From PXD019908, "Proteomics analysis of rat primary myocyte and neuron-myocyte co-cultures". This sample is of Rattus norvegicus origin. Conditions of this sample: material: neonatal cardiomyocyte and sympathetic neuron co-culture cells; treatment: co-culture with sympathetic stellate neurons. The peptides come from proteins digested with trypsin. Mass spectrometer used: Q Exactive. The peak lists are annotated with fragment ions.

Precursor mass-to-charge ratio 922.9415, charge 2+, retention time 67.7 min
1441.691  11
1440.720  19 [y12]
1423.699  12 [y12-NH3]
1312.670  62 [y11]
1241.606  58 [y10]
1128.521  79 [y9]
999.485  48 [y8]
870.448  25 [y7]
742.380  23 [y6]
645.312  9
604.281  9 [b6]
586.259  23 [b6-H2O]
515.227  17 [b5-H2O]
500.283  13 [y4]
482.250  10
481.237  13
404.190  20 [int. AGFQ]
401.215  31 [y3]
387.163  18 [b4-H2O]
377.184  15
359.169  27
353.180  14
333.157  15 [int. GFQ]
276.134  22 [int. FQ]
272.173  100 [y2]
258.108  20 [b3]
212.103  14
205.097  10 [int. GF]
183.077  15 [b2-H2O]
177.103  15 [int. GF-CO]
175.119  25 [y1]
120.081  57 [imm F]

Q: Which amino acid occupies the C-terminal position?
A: Arginine, written R.

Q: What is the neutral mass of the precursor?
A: Evaluating 2 × (m/z − 1.00728) gives 1843.868 Da.

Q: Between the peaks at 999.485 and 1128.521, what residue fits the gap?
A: The match is glutamate (E): gap 129.036, residue mass 129.043.

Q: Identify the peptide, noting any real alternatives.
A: EAGFQALEEQNQVEPR - secure, 99%